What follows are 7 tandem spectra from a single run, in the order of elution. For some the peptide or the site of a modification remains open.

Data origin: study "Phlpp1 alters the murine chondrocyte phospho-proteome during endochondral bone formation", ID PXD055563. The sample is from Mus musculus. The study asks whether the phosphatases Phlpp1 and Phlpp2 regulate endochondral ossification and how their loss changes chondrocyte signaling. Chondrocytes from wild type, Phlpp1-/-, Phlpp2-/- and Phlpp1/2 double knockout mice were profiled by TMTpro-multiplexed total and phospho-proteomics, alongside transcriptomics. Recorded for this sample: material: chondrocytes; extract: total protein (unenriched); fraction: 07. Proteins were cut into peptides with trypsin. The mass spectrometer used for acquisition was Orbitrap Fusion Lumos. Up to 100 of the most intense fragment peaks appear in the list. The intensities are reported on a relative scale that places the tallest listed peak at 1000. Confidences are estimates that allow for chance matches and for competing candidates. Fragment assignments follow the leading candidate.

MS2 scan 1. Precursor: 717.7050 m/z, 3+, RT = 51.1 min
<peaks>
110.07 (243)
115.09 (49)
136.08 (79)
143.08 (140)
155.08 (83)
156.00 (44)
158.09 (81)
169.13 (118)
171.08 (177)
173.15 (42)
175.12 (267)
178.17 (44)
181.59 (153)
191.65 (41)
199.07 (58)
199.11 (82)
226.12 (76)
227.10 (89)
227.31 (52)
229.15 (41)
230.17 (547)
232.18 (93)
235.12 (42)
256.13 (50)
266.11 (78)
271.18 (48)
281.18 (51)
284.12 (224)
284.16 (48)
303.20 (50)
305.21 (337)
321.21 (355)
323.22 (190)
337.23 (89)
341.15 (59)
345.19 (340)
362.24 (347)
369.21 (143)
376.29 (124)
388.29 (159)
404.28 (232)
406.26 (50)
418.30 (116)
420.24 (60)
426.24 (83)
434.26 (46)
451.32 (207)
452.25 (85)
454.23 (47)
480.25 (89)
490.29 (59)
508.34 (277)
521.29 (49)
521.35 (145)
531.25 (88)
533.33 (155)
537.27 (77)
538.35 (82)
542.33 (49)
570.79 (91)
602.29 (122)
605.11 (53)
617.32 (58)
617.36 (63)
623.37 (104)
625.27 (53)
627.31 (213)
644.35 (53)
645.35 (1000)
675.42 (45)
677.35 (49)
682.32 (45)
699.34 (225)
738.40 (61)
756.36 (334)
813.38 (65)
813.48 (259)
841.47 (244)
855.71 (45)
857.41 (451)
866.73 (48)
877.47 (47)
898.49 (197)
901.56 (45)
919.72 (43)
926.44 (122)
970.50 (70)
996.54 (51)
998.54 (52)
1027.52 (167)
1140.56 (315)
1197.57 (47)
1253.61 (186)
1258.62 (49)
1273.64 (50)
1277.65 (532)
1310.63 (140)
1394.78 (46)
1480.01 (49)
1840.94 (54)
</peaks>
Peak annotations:
175.12	y1 +R
345.19	y3 +P[+15.9949]G
531.25	y5 +GE
602.29	y6 +A
699.34	y7 +P
756.36	y8 +G
857.41	y9 +T
970.50	y10 +L
1027.52	y11 +G
1140.56	y12 +P[+15.9949]
570.79	y12(2+)
1253.61	y13 +P[+15.9949]
627.31	y13(2+)
1310.63	y14 +G
362.24	b1 +[+304.2071]-G
645.35	b4 +P[+15.9949]P[+15.9949]G
841.47	b6 +PV
898.49	b7 +G
158.09	y1-NH3
682.32	y7-NH3
617.36	a4
813.48	a6
226.12	internal-GPA
256.13	internal-TGP
284.12	internal-P[+15.9949]P[+15.9949]G
284.16	internal-P[+15.9949]GL
341.15	internal-GP[+15.9949]P[+15.9949]G
369.21	internal-LTGP
480.25	internal-P[+15.9949]P[+15.9949]GPV
537.27	internal-P[+15.9949]P[+15.9949]GPVG
305.21	tag ion
Possible peptides:
- [+304.2071]-GP[+15.9949]P[+15.9949]GPVGP[+15.9949]P[+15.9949]GLTGPAGEP[+15.9949]GR	75%
Neutral mass: 2150.093 Da

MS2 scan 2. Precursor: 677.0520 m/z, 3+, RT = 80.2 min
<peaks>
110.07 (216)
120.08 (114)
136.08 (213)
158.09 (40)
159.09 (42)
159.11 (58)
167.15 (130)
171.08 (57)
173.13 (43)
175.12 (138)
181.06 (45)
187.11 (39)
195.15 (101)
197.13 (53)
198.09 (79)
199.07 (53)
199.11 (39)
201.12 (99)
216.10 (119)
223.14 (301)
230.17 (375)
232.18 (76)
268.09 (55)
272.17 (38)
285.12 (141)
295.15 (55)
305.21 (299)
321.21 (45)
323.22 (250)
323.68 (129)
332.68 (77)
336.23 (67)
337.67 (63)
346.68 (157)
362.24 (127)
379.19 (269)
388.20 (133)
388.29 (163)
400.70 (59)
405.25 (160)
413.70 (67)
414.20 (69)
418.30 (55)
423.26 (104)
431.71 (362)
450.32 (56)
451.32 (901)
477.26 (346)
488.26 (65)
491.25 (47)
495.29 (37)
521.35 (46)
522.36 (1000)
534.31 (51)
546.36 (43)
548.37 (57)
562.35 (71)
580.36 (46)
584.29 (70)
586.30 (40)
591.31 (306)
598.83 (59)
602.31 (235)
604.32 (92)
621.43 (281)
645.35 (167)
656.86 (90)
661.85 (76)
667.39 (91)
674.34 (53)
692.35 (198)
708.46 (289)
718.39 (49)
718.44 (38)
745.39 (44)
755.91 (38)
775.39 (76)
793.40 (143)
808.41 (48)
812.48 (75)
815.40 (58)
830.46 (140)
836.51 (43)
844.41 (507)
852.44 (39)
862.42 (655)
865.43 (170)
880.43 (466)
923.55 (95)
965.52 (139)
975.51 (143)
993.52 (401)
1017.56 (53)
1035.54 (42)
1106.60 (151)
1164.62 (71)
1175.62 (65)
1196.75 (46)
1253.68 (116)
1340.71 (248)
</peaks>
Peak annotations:
451.32	y1 +K[+304.2071]
522.36	y2 +A
621.43	y3 +V
708.46	y4 +S
836.51	y5 +Q
923.55	y6 +S
362.24	b1 +[+304.2071]-G
477.26	b2 +N[+0.9840]
591.31	b3 +N
692.35	b4 +T
793.40	b5 +T
880.43	b6 +S
993.52	b7 +L
1106.60	b8 +L
674.34	b4-H2O
775.39	b5-H2O
862.42	b6-H2O
975.51	b7-H2O
1175.62	b9-H2O
852.44	a6
965.52	a7
305.21	tag ion
Possible peptides:
- [+304.2071]-GN[+0.9840]NTTSLLSQSVAK[+304.2071]	98%
Mods: a TMTpro tag on the N-terminus, deamidation on N2 and a TMTpro tag on K14
Mass error: -0.3 ppm
Cleavages seen: 13 of 13
Source protein: Cytochrome b-c1 complex subunit 2, mitochondrial (Uqcrc2, Q9DB77)
Position in protein: 302-315
Neutral mass: 2028.134 Da

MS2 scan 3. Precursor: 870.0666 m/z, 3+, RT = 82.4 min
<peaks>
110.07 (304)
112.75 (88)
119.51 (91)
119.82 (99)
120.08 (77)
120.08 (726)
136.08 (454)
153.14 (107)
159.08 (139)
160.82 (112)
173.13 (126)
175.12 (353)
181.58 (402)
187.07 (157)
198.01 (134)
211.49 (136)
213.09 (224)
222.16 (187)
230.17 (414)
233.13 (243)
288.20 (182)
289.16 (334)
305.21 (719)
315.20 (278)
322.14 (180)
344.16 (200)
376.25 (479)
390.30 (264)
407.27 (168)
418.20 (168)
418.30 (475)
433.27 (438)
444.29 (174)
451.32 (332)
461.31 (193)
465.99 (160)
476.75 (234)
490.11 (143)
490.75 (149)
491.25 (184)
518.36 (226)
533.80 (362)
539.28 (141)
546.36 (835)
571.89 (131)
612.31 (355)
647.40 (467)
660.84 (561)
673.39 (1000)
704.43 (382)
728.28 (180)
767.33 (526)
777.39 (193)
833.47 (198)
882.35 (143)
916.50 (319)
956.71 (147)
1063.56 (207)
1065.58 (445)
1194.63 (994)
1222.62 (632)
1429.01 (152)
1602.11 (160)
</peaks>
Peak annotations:
175.12	y1 +R
289.16	y2 +N
418.20	y3 +E
767.33	y6 +FSD
882.35	y7 +D
376.25	b1 +[+304.2071]-A
433.27	b2 +G
546.36	b3 +I
647.40	b4 +T
704.43	b5 +G
833.47	b6 +E
1063.56	b8 +TE
916.50	b7-H2O
518.36	a3
120.08	immonium F
305.21	tag ion
Possible peptides:
- [+304.2071]-AGITGETEFAEADQDFSDENR at M+2	99%
Mods: a TMTpro tag on the N-terminus
Cleavages seen: 12 of 20
Source protein: Probable phospholipid-transporting ATPase IIB (Atp9b, P98195)
Position in protein: 561-581
Neutral mass: 2607.178 Da (M+2 peak)

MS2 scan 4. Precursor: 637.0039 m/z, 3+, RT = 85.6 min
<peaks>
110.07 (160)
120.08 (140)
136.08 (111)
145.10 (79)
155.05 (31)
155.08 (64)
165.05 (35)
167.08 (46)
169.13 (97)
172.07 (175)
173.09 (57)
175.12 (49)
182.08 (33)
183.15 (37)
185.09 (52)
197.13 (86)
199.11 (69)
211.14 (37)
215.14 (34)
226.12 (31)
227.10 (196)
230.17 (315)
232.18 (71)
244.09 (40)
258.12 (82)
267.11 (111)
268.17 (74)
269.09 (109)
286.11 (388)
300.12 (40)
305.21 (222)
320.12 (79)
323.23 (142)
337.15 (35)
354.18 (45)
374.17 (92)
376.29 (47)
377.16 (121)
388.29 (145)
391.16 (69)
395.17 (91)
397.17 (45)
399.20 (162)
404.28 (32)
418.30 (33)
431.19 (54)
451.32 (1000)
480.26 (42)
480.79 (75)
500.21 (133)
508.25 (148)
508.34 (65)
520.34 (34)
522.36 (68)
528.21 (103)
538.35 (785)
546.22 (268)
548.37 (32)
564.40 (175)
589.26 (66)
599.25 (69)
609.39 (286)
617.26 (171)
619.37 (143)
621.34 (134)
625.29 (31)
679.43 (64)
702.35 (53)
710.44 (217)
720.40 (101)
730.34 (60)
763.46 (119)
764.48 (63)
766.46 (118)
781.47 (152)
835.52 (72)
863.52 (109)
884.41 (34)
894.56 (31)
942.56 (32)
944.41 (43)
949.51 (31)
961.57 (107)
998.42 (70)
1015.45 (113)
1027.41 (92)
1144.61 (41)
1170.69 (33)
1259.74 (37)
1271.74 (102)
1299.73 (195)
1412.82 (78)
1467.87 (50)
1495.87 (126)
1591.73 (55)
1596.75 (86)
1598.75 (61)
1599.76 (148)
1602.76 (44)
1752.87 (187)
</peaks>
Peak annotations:
451.32	y1 +K[+304.2071]
538.35	y2 +S
609.39	y3 +A
710.44	y4 +T
781.47	y5 +A
894.56	y6 +I
172.07	b2 +NG
286.11	b3 +N
399.20	b4 +L
625.29	b6 +PE
944.41	b9 +FGD
1015.45	b10 +A
520.34	y2-H2O
763.46	y5-H2O
155.05	b2-NH3
269.09	b3-NH3
998.42	b10-NH3
258.12	a3
244.09	internal-GDA
320.12	internal-FGD
374.17	internal-PEF
391.16	internal-FGDA
431.19	internal-PEFG
546.22	internal-PEFGD
617.26	internal-PEFGDA
120.08	immonium F
305.21	tag ion
Possible peptides:
- NGNLPEFGDAIATASK[+304.2071]	99%
Mods: a TMTpro tag on K16
Mass error: -0.8 ppm
Cleavages seen: 11 of 15
Source protein: Talin-1 (Tln1, P26039)
Position in protein: 1416-1431
Neutral mass: 1907.990 Da

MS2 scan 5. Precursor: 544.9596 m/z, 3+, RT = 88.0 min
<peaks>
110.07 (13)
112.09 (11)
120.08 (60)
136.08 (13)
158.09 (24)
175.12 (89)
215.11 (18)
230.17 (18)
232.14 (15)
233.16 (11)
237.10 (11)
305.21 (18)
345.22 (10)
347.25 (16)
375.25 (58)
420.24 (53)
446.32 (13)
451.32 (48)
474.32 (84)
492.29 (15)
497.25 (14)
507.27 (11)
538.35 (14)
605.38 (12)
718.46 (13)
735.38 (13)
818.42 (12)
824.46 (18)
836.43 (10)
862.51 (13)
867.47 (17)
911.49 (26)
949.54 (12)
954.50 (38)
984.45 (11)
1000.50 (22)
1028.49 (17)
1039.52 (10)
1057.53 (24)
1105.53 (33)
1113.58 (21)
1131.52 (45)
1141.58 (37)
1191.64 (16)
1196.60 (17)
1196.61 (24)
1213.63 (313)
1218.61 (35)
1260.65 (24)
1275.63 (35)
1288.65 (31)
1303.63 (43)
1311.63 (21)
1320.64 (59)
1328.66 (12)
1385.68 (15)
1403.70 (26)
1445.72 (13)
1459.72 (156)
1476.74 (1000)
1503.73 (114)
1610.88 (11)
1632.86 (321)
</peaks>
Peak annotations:
175.12	y1 +R
232.14	y2 +G
345.22	y3 +I
492.29	y4 +F
605.38	y5 +L
718.46	y6 +L
862.51	y8 +GS
949.54	y9 +S
1191.64	y11 +NQ
1028.49	b7
1141.58	b8 +L
1288.65	b9 +F
158.09	y1-NH3
215.11	y2-NH3
1000.50	a7
1113.58	a8
1260.65	a9
1632.86	p
112.09	immonium R-NH3
120.08	immonium F
305.21	tag ion
Possible peptides:
- [+304.2071]-DNQSGSLLFIGR and a sodium ion in place of a proton (+21.982 Da), position not fixed by the fragments	40%
Neutral mass: 1631.857 Da

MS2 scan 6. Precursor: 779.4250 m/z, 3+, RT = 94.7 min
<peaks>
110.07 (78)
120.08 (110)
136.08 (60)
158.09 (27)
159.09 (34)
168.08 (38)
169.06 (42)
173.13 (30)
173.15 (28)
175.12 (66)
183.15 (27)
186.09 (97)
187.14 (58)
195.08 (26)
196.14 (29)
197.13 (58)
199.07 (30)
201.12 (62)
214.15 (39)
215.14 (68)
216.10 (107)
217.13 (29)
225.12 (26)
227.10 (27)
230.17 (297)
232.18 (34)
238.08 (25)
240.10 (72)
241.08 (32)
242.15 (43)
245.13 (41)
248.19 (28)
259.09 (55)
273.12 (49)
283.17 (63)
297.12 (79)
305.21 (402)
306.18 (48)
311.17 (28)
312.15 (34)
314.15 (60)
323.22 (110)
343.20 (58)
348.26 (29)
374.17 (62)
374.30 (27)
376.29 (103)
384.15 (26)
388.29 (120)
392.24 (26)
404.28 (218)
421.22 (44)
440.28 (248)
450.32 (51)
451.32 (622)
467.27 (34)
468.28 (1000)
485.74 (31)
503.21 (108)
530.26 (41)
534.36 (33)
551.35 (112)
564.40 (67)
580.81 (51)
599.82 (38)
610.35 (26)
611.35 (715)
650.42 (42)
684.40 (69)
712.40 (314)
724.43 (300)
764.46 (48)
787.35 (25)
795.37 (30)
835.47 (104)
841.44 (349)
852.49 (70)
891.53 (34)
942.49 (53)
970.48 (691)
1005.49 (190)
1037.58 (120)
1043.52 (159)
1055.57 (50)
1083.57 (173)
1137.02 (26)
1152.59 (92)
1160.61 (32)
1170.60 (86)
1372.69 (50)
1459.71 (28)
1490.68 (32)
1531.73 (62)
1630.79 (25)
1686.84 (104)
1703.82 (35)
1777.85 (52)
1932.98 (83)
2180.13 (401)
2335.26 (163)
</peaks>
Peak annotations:
451.32	y1 +K[+304.2071]
564.40	y2 +I
1160.61	y7
580.81	y7(2+)
1372.69	y9 +PD
1459.71	y10 +S
1686.84	y13 +GGL
1932.98	y15 +FV
404.28	b1 +[+304.2071]-V
551.35	b2 +F
650.42	b3 +V
764.46	b5 +GG
376.29	a1
120.08	immonium F
305.21	tag ion
Possible peptides:
- [+304.2071]-VFVGGLSPDTSEEQIK[+304.2071] plus a sodium ion in place of a proton (+21.982 Da), site not determined	90%
Source protein: Heterogeneous nuclear ribonucleoprotein D-like (Hnrnpdl, Q9Z130)
Position in protein: 116-131
Neutral mass: 2335.253 Da

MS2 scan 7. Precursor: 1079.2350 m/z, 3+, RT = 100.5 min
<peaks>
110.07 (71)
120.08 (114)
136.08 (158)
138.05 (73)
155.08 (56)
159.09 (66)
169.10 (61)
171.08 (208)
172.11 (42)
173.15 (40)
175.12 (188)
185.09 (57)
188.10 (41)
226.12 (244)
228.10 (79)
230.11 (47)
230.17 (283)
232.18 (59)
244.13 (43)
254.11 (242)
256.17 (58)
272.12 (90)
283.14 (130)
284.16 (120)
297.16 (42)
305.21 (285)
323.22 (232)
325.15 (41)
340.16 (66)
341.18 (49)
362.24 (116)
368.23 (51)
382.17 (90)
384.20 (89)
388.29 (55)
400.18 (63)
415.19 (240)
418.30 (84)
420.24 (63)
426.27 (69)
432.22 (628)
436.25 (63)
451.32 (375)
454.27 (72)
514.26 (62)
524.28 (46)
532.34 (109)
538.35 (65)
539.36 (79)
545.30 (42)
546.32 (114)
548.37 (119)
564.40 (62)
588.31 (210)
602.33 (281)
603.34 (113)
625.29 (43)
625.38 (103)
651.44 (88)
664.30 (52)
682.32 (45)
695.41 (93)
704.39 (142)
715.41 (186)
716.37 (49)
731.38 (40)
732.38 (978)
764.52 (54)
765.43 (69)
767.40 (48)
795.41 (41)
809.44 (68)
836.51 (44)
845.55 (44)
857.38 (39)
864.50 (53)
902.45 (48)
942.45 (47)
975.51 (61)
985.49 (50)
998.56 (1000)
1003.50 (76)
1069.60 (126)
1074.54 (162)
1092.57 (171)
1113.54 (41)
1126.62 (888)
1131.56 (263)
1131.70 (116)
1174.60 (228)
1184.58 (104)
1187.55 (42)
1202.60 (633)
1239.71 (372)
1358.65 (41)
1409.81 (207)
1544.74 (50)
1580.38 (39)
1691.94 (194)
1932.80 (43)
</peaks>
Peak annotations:
175.12	y1 +R
432.22	y4 +P[+15.9949]GS
545.30	y5 +L
602.33	y6 +G
715.41	y7 +L
998.56	y10 +P[+15.9949]GI
1069.60	y11 +A
1126.62	y12 +G
1239.71	y13 +L
1409.81	y15 +GL
1691.94	y18 +GPQ
362.24	b1 +[+304.2071]-G
546.32	b3 +PS
603.34	b4 +G
732.38	b5 +E
902.45	b7 +P[+15.9949]G
1003.50	b8 +T
1074.54	b9 +A
1131.56	b10 +G
1202.60	b11 +A
1544.74	b15
415.19	y4-NH3
809.44	y17-NH3(2+)
985.49	b8-H2O
1113.54	b10-H2O
1184.58	b11-H2O
704.39	a5
975.51	a8
1174.60	a11
155.08	internal-GP
171.08	internal-P[+15.9949]G
185.09	internal-PS
226.12	internal-PQ
230.11	internal-GTA
254.11	internal-P[+15.9949]GT-H2O
272.12	internal-P[+15.9949]GT
283.14	internal-GPQ
284.16	internal-P[+15.9949]GI
340.16	internal-GPQG
341.18	internal-GLP[+15.9949]G
400.18	internal-P[+15.9949]GTAG
454.27	internal-P[+15.9949]GILG
305.21	tag ion
Possible peptides:
- [+304.2071]-GPSGEP[+15.9949]GTAGAP[+15.9949]GTAGPQGLLGAP[+15.9949]GILGLP[+15.9949]GSR	75%
Neutral mass: 3234.683 Da